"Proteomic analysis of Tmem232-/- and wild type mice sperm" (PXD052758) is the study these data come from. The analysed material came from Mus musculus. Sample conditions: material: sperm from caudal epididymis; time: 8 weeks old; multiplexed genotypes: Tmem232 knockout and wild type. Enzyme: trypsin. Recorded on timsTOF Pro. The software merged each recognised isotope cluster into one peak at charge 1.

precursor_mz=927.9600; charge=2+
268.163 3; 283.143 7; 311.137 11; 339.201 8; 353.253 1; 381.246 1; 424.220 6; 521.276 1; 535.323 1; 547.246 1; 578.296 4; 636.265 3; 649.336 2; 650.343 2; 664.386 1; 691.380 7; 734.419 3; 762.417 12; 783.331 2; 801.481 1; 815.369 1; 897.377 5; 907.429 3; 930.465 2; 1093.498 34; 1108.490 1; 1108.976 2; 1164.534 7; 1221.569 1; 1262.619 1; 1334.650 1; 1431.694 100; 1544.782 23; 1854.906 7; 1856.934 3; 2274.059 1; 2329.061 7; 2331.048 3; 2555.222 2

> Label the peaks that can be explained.
636.265 [y5], 783.331 [y6], 897.377 [y7], 1093.498 [y9], 547.246 [y9 2+], 1164.534 [y10], 1334.650 [y12], 1431.694 [y13], 1544.782 [y14], 311.137 [b2], 424.220 [b3], 521.276 [b4], 578.296 [b5], 691.380 [b6], 762.417 [b7], 283.143 [a2], 734.419 [a7], 1854.906 [p], 268.163 [LPG internal], 339.201 [PGLA internal], 381.246 [LPGL internal], 535.323 [PGLAPV internal]

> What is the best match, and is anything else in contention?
{"FYLPGLAPVNFC(cam)AEEK": "99%"}

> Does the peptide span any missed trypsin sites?
It has none.